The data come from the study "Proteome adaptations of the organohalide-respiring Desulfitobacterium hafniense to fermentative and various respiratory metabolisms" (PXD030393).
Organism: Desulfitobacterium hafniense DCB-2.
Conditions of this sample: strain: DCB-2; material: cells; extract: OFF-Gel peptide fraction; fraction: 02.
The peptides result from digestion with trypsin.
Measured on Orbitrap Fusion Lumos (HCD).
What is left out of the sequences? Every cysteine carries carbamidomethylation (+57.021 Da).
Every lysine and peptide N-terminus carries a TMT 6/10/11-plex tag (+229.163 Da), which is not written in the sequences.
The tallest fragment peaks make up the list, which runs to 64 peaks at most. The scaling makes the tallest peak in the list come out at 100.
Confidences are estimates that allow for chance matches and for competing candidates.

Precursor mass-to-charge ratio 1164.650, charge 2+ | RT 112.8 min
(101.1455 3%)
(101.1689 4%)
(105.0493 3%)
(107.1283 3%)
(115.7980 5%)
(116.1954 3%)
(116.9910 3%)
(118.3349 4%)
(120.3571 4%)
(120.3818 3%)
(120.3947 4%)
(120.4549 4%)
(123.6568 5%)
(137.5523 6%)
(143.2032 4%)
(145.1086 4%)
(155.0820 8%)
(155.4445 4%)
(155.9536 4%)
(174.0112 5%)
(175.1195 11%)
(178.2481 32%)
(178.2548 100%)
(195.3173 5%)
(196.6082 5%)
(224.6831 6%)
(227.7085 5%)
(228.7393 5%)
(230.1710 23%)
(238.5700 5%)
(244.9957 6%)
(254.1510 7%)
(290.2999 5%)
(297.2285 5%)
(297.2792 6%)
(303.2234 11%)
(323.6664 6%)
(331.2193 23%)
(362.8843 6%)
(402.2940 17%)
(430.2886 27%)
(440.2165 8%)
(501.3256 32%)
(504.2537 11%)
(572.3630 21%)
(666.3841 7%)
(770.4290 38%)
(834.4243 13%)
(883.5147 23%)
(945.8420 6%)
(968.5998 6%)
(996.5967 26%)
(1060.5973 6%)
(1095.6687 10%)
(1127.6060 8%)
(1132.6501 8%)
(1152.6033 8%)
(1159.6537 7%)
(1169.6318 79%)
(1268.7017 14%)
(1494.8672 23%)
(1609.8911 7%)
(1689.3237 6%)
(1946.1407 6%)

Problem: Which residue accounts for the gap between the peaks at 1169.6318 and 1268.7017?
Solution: The residue matching the gap of 99.0699 is valine (V), residue mass 99.0684.

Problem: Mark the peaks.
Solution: 175.1195 = y1, 504.2537 = y5, 1169.6318 = y12, 1268.7017 = y13, 1494.8672 = y15, 1609.8911 = y16, 331.2193 = b1, 430.2886 = b2, 501.3256 = b3, 572.3630 = b4, 834.4243 = b6, 1060.5973 = b8, 1159.6537 = b9, 1152.6033 = y12-17, 770.4290 = b6-64, 883.5147 = b7-64, 996.5967 = b8-64, 1095.6687 = b9-64, 303.2234 = a1, 402.2940 = a2, 1132.6501 = prec-64^2, 254.1510 = internal-VPG, 440.2165 = internal-PGVGE, 230.1710 = intact tag

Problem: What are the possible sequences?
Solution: TVAAM[Oxidation]DLLVPGVGEIIGGSQR - 99%